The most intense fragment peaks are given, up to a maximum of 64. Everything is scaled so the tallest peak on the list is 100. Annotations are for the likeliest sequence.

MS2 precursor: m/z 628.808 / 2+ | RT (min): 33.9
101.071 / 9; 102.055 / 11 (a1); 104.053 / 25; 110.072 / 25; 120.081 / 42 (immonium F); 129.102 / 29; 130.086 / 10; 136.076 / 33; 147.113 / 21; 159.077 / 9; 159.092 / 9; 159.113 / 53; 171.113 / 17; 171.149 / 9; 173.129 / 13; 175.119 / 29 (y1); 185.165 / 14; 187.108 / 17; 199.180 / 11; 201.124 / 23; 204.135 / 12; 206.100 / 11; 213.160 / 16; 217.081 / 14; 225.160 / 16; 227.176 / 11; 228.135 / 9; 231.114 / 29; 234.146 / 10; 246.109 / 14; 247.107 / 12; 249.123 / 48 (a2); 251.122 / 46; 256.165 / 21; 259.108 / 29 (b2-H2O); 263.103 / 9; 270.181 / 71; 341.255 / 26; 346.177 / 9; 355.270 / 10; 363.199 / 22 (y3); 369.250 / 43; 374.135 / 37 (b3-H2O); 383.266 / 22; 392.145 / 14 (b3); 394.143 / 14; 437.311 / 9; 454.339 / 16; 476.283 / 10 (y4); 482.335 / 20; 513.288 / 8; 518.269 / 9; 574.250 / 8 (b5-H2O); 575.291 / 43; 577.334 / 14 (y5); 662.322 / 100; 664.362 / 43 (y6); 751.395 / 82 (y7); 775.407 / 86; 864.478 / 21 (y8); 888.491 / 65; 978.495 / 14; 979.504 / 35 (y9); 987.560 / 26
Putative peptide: EFDLSSTISTR picked at isotope +1
Match confidence: fairly high, 90%
PTMs: none; Chemical formula: C53H86N14O21; Calculated monoisotopic mass: 1254.6092 Da; Observed mass: 1255.601 Da (M+1 peak); Order not shown by the fragments: E1-F2, S9-T10

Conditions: Sample origin: Arabidopsis thaliana. The sample: material: anthers; time: flower stage 12-15; genotype: QQS overexpression (35S:QQS-Flag); extract: anti-FLAG immunoprecipitation. Peptides were produced with trypsin as the protease. For these measurements the instrument was LTQ and fragmentation was done by HCD.